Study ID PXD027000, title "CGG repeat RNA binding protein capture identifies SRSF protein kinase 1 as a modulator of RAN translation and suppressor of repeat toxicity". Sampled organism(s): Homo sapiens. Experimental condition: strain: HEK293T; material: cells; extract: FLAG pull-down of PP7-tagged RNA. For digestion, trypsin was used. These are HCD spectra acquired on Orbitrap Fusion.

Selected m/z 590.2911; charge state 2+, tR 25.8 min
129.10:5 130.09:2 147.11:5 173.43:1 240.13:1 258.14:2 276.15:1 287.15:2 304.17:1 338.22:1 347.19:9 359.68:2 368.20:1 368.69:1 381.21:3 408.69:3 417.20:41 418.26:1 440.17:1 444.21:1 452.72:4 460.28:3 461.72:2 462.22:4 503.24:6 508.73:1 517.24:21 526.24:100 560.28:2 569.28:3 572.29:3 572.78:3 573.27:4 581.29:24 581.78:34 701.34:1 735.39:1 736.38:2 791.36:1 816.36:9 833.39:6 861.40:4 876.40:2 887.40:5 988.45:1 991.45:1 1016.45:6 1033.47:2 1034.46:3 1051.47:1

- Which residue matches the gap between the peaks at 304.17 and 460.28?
  Observed difference: 156.11. Matching residue: arginine (R). Residue mass: 156.10.

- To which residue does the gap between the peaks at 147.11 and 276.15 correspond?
  A residue mass of 129.04, that of glutamate (E), matches the observed gap of 129.04.

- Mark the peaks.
  y1	147.11
y2	276.15
y3	347.19
y4	462.22
y7	876.40
b2	304.17
b3	460.28
b5^2+	359.68
b6	833.39
b6^2+	417.20
b7^2+	452.72
b8	1033.47
b8^2+	517.24
y1-H2O	129.10
y1-NH3	130.09
y2-H2O	258.14
y4-H2O	444.21
b2-NH3	287.15
b4-NH3	572.29
b5-NH3	701.34
b6-NH3	816.36
b6-NH3^2+	408.69
b7-NH3	887.40
b8-NH3	1016.45
b8-NH3^2+	508.73
parent-H2O^2+	581.29
parent-NH3^2+	581.78

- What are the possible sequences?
  FRREEDAEK
Confidence in the match: high